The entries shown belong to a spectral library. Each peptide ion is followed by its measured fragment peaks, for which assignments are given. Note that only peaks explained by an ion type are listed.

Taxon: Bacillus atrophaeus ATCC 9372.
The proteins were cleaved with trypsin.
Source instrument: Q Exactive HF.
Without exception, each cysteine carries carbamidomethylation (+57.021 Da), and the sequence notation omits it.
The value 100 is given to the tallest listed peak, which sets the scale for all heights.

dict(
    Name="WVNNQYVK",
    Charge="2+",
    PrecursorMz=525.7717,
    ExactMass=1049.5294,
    peaks=[(84.0447, 12, "immonium Q-NH3"), (84.0813, 41, "immonium K-NH3"), (101.0710, 9, "immonium Q"), (129.1021, 56, "y(1)-H2O"), (130.0857, 27, "y(1)-NH3"), (136.0751, 36, "immonium Y"), (147.1122, 39, "y(1)"), (159.0913, 89, "immonium W"), (229.0936, 8, "int NN"), (243.1090, 8, "int NQ"), (246.1807, 16, "y(2)"), (258.1598, 100, "a(2)"), (286.1529, 19, "b(2)"), (292.1276, 6, "int QY"), (357.1512, 17, "int NNQ"), (409.2390, 21, "y(3)"), (456.2183, 6, "int VNNQ"), (517.2591, 15, "precursor-NH3^2"), (520.2128, 16, "int NNQY"), (537.3008, 8, "y(4)"), (651.3402, 16, "y(5)"), (748.3649, 8, "y(6)-NH3"), (765.3863, 89, "y(6)"), (788.3395, 7, "b(6)-NH3"), (864.4561, 44, "y(7)")]
)
Chance of being right: 99%